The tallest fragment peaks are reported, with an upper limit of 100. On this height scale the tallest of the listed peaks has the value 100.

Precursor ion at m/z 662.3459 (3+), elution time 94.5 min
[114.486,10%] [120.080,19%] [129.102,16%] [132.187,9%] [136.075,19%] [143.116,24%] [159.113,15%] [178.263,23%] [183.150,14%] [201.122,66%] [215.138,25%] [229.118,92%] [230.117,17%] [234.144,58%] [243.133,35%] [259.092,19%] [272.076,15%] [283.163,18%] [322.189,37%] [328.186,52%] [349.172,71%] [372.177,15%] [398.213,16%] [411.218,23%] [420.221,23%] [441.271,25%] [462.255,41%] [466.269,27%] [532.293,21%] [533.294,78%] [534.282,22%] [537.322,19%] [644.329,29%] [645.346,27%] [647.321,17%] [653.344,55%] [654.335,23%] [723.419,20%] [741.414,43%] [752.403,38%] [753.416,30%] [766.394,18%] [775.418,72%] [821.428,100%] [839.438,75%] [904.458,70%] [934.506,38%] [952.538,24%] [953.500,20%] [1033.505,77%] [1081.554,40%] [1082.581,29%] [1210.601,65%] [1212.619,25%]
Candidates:
- IAHPSFVSIEEIEAIDSK, 99%
Calculated monoisotopic mass: 1984.0153 Da
Cleavage: one end was not made by the enzyme
Residues the ladder does not order: I1-H3, P4-F6, I12-E13, S17-K18
Labelled peaks: F immonium 120.080; y1-H2O 129.102; b4-H2O²⁺ 201.122; int. IE-CO 215.138; int. ID 229.118; y2 234.144; int. IE 243.133; int. EE 259.092; b3 322.189; y3 349.172; int. IEE 372.177; b8-H2O²⁺ 411.218; b8²⁺ 420.221; y4 462.255; b10-H2O²⁺ 532.293; y5 533.294; y6-H2O 644.329; b6 653.344; b7 752.403; y7 775.418; b8-H2O 821.428; b8 839.438; y8 904.458; b9-H2O 934.506; b9 952.538; y9 1033.505; b10 1081.554; b11 1210.601

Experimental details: Conditions of this sample: organism: Saccharomyces cerevisiae. The digestion used trypsin. Precursor fragmentation: HCD.